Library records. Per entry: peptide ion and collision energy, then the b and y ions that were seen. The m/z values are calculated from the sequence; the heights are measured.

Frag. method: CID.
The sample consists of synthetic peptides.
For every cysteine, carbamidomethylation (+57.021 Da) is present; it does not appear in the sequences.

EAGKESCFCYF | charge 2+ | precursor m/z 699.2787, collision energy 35
> 258.1085: 21 b3
> 329.1496: 915 y2
> 381.6580: 11 b7^2
> 386.2034: 126 b4
> 455.1922: 200 b8^2
> 489.1802: 873 y3
> 515.2460: 105 b5
> 535.2075: 116 b9^2
> 570.7281: 11 y8^2
> 599.2388: 315 y9^2
> 602.2780: 579 b6
> 616.7392: 999 b10^2
> 634.7574: 42 y10^2
> 636.2487: 526 y4
> 762.3087: 315 b7
> 796.2793: 263 y5
> 883.3113: 147 y6
> 909.3771: 410 b8
> 1012.3539: 137 y7
> 1069.4077: 631 b9
> 1140.4489: 21 y8
> 1197.4703: 168 y9
> 1232.4711: 74 b10

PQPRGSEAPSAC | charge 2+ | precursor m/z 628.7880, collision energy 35
> 179.0485: 40 y1
> 226.1186: 200 b2
> 250.0856: 100 y2
> 337.1176: 20 y3
> 412.2065: 30 b8^2
> 434.1704: 659 y4
> 460.7329: 120 b9^2
> 479.2725: 40 b4
> 504.2489: 130 b10^2
> 505.2075: 230 y5
> 516.2324: 90 y10^2
> 536.2939: 20 b5
> 539.7675: 509 b11^2
> 580.2617: 50 y11^2
> 752.3686: 240 b7
> 778.3036: 30 y8
> 823.4057: 999 b8
> 920.4584: 40 b9
> 1007.4905: 60 b10
> 1031.4575: 949 y10
> 1078.5276: 350 b11

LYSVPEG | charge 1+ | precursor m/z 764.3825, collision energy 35
> 277.1547: 50 b2
> 302.1347: 999 y3
> 364.1867: 30 b3
> 401.2031: 20 y4
> 463.2551: 100 b4
> 488.2351: 40 y5
> 560.3079: 20 b5
> 689.3505: 50 b6

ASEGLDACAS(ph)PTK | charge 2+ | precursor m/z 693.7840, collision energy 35
> 248.1605: 10 y2
> 288.1190: 40 b3
> 345.1405: 250 b4
> 372.1433: 10 y6^2
> 458.2245: 180 b5
> 465.1754: 20 y8^2
> 512.2116: 270 y4
> 550.2281: 40 y10^2
> 573.2515: 280 b6
> 583.2487: 250 y5
> 614.7494: 500 y11^2
> 658.2654: 170 y12^2
> 743.2794: 230 y6
> 804.3193: 80 b8
> 814.3165: 539 y7
> 875.3564: 130 b9
> 929.3434: 999 y8
> 1042.3547: 120 b10
> 1099.4490: 420 y10
> 1139.4075: 10 b11
> 1228.4916: 30 y11
> 1240.4552: 70 b12